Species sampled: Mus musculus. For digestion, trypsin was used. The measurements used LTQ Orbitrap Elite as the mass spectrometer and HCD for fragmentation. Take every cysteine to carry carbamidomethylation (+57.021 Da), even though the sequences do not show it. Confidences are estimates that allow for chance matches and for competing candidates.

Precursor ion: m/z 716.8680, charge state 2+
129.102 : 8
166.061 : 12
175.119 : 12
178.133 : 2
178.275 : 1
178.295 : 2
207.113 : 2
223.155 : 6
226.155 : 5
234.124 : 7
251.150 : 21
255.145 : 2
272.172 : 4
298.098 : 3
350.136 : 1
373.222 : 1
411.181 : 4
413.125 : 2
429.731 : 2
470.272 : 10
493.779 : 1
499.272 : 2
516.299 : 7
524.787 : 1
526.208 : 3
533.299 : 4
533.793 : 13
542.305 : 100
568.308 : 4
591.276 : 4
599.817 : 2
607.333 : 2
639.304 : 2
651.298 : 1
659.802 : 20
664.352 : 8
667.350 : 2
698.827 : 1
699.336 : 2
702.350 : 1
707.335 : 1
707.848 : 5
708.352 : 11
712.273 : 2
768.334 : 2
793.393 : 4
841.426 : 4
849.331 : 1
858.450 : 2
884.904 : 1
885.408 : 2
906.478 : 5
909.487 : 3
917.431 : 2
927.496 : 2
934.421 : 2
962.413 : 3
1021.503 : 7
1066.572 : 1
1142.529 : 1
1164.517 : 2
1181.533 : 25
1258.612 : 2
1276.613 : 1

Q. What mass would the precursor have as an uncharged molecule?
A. Multiplying (m/z − 1.00728) by 2 gives a neutral mass of 1431.721 Da.

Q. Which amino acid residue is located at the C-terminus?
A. Arginine, R.

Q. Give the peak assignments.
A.
| m/z | ion |
|---|---|
| 175.119 | y1 |
| 207.113 | a2 |
| 226.155 | internal PK |
| 350.136 | b3 |
| 429.731 | y8^2 |
| 493.779 | y9^2 |
| 499.272 | y4-17 |
| 516.299 | y4 |
| 533.299 | y10-18^2 |
| 533.793 | y10-17^2 |
| 542.305 | y10^2 |
| 568.308 | internal PKGGLD |
| 599.817 | y11^2 |
| 708.352 | prec-17^2 |
| 841.426 | y8-17 |
| 858.450 | y8 |
| 917.431 | b9 |
| 1066.572 | y10-17 |
| 1258.612 | b12 |

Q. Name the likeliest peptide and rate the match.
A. AYDPKGGLDNARR
Est. probability: 99%
Probable second peptide in the scan: IHCDLEGHPTPR [z=2] - b2 251.150, y2 272.172, y3 373.222, b3 411.181, y4 470.272, b4 526.208, y5 607.333, y6 664.352, b6 768.334, y7 793.393, y8 906.478, b8 962.413, y9 1021.503, y10 1181.533